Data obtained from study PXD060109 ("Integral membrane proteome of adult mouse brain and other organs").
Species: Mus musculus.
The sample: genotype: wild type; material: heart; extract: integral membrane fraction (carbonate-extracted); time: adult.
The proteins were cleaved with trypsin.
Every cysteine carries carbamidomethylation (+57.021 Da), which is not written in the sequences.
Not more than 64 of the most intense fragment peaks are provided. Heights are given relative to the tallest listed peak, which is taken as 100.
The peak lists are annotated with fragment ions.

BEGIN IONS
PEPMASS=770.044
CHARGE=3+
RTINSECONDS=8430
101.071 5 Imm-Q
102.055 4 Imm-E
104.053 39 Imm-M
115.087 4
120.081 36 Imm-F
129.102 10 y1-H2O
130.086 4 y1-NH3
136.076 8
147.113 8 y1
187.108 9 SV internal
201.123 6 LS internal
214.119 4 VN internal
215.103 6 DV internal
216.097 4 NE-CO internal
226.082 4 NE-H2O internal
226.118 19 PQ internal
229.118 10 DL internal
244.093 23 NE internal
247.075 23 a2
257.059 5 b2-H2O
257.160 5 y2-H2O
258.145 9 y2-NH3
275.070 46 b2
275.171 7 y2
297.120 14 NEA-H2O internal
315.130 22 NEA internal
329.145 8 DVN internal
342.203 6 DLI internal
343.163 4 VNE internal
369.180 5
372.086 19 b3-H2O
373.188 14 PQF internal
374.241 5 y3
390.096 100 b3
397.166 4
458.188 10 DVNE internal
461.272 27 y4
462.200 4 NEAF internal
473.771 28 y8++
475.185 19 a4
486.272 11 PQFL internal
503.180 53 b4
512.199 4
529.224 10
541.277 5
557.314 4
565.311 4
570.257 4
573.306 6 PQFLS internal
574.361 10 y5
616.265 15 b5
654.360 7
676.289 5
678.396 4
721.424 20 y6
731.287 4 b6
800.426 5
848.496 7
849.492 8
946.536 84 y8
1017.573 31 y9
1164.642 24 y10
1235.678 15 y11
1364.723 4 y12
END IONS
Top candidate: (+27.99)-DMDLIDVNEAFAPQFLSVQK (prob. 0.85)
Molecular formula: C103H158N24O34S
Theoretical neutral mass: 2307.1093 Da
Share of listed intensity explained: 91%
Bonds covered: 16 of 19
Neutral mass: 2307.110 Da